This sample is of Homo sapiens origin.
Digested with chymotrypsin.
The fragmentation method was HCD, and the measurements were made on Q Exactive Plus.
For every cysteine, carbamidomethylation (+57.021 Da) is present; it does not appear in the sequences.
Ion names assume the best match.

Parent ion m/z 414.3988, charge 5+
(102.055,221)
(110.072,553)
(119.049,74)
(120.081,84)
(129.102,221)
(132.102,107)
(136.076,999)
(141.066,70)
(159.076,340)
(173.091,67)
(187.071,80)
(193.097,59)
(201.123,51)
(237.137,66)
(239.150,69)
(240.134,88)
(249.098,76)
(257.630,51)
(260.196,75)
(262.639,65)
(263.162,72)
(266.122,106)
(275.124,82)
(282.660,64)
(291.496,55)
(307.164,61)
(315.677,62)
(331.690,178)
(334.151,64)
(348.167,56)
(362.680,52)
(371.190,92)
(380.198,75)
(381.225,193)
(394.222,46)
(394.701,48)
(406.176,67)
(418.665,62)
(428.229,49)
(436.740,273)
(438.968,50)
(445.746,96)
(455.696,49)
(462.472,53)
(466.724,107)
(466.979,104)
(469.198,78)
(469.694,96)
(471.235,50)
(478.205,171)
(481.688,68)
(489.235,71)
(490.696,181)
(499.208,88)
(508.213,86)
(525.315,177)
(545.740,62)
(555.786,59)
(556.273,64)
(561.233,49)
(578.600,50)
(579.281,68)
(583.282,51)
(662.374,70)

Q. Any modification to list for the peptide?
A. Negative.

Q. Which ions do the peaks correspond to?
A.
102.055,imm E
110.072,imm H
120.081,imm F
132.102,y1
136.076,imm Y
159.076,a2
187.071,b2
237.137,int. VH
260.196,y2
263.162,y4^2
266.122,int. HQ
275.124,int. HH
331.690,y5^2
381.225,y6^2
394.222,int. HQK
436.740,y7-18^2
445.746,y7^2
499.208,b9-18^2
508.213,b9^2
525.315,y4
555.786,y9^2
662.374,y5

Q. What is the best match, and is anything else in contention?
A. DAEFRHDSGYEVHHQKL [high]

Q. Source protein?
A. Amyloid-beta precursor protein (APP, P05067), residues 672 to 688.